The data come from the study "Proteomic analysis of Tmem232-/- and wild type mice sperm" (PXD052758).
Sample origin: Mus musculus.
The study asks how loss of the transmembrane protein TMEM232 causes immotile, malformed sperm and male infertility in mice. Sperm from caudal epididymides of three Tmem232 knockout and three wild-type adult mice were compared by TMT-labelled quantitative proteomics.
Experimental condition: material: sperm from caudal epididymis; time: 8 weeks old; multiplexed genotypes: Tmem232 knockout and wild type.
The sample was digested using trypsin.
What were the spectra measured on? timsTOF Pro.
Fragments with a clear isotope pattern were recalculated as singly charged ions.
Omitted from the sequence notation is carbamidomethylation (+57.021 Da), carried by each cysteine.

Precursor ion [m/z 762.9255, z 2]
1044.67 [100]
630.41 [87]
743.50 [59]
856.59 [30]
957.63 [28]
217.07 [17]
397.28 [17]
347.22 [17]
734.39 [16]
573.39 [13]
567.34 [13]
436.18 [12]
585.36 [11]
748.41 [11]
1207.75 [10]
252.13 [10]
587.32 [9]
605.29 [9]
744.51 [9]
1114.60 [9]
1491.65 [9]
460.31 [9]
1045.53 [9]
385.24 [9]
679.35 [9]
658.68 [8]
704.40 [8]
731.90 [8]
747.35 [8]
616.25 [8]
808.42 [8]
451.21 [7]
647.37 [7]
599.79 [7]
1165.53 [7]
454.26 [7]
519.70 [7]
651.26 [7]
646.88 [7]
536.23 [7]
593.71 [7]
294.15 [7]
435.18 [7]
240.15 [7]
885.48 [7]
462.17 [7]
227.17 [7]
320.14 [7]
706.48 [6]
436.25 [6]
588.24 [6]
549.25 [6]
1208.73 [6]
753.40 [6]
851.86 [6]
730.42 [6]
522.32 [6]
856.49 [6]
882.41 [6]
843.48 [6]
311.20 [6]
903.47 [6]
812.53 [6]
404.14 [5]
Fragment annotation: {"y3": 347.22, "TLIG internal": 385.24, "LIGL internal": 397.28, "y4": 460.31, "y5": 573.39, "y6": 630.41, "b6-H2O": 651.26, "y7": 743.50, "y8": 856.59, "y9": 957.63, "y10": 1044.67}
Possible identities:
#1 SETYSTLIGLLLSK: 99%
Elemental formula: C69H117N15O23; Mass error: -5.4 ppm; Explained intensity: 47%; Measured neutral mass: 1523.836 Da; Specificity: one end was not made by the enzyme; Order taken from the database: S1-Y4, L12-K14